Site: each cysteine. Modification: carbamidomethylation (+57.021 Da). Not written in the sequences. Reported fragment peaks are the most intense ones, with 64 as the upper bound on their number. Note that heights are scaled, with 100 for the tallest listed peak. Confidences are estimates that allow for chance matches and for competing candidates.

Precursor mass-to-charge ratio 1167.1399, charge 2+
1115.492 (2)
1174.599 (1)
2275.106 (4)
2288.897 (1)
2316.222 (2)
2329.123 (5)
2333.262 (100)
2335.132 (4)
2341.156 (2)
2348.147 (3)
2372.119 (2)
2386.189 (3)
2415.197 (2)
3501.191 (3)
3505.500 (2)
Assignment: DKEILSQSVTLTAANNFQILK (tentative, 60%) / something unlisted (tentative, 40%)
Observed mass: 2332.265 Da
Fragment ions: 2333.262 = parent

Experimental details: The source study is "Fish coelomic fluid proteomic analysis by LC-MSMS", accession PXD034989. Digestion was done with trypsin. What were the spectra measured on? timsTOF Pro.